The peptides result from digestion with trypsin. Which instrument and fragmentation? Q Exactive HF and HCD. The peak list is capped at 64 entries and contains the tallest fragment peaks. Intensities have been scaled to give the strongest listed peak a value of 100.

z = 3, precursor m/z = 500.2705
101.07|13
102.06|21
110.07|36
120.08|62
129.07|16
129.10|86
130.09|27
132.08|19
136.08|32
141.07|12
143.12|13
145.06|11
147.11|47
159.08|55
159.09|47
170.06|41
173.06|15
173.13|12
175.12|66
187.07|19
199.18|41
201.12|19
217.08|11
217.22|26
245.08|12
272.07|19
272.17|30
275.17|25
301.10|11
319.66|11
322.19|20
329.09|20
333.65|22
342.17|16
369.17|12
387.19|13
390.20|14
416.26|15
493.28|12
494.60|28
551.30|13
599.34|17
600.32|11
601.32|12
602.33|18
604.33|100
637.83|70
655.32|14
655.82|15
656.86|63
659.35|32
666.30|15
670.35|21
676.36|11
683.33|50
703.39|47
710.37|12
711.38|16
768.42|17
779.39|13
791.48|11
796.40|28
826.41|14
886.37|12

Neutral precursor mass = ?
1497.790 Da. Working: subtract the proton mass 1.00728 from the m/z, then multiply by 3.

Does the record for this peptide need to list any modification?
No, none to report.

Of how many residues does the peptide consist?
Its length is 12 residues.

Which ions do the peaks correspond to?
[(175.12, "y1"), (272.17, "y2"), (604.33, "y5"), (703.39, "y6"), (599.34, "y10^2"), (656.86, "y11^2"), (683.33, "b5"), (342.17, "b5^2"), (796.40, "b6"), (666.30, "b5-NH3"), (333.65, "b5-NH3^2"), (779.39, "b6-NH3"), (390.20, "b6-NH3^2"), (768.42, "a6"), (494.60, "p-NH3^3"), (101.07, "imm Q"), (159.09, "imm W")]

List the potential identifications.
WDRPQIVCTKPR (confident, 99%)